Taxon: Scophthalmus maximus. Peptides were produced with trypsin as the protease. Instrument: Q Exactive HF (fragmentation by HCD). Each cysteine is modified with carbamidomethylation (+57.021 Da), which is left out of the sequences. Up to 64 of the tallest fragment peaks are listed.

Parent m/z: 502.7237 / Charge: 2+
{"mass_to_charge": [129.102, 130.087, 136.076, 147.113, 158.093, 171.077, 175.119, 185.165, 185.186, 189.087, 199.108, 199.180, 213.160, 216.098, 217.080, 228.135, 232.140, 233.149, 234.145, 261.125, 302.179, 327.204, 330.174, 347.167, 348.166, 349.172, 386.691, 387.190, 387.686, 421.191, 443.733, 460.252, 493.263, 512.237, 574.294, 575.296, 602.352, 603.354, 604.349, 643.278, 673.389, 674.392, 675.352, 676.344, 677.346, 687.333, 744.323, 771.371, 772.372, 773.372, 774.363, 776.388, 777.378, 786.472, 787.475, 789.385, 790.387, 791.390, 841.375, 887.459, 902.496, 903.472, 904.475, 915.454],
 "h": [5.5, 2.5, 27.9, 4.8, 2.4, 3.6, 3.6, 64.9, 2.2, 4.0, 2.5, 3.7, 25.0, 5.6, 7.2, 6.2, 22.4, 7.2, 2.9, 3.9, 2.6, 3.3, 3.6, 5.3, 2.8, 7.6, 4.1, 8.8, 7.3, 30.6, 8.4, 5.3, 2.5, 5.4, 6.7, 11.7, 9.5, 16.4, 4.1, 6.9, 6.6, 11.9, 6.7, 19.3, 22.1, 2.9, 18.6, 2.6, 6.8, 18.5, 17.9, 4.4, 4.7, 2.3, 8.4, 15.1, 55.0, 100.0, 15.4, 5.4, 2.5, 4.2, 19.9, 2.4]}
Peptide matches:
* YPTMYSDK | 0.99
Mods: none | Calculated monoisotopic mass: 1003.4321 Da | Share of listed intensity explained: 18% | Protein match: Glutathione S-transferase 3, mitochondrial (SMAX5B_003474, A0A2U9CKM2) | Protein positions: 43-50 | Organism: Scophthalmus maximus
Ion assignments: y_7^2 (421.191), Imm-Y (136.076), y_6 (744.323), y_7 (841.375), y_3 (349.172), y_5 (643.278), y_1-H2O (129.102), y_4 (512.237), y_1 (147.113), b_2 (261.125), y_1-NH3 (130.087)